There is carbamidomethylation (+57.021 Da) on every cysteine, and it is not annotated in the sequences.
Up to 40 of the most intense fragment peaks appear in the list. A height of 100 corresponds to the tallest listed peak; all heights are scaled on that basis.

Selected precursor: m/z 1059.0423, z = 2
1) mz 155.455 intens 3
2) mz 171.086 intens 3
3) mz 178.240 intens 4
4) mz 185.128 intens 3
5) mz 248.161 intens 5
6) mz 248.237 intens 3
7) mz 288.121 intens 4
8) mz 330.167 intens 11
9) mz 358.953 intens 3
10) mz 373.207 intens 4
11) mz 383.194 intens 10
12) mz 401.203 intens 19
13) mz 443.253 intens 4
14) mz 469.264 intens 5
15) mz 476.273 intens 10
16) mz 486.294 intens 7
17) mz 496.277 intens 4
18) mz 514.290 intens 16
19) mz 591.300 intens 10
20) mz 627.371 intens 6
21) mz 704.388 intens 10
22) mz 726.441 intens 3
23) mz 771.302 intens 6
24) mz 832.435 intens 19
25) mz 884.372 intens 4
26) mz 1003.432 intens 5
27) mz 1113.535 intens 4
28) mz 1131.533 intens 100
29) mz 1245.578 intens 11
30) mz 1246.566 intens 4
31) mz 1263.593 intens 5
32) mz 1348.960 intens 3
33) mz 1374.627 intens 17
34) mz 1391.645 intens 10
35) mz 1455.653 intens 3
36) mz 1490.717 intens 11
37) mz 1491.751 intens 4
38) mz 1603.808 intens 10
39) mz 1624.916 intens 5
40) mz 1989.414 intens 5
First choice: LASEILVQNW[Oxidation]DGALDDLTK
Confidence: 0.70
Neutral mass: 2116.070 Da
Identified fragments: y10-H2O (1131.533), y8 (832.435), b4 (401.203), y12-NH3 (1374.627), b5 (514.290), int. SEI (330.167), y13 (1490.717), y11-H2O (1245.578), y6 (704.388), b4-H2O (383.194), y4 (476.273), y12 (1391.645), y14 (1603.808), y5 (591.300), a5 (486.294), b6 (627.371), y11 (1263.593), y2 (248.161), y11-NH3 (1246.566), int. SEIL (443.253), a4 (373.207), int. ASE (288.121), b5-H2O (496.277), b7 (726.441), b2 (185.128)

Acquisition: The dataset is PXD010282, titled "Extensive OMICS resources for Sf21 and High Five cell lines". Organisms in this study: Spodoptera frugiperda and Trichoplusia ni. enzyme=trypsin. Multiply charged fragments may be listed at their singly charged m/z, since the data were charge-deconvoluted.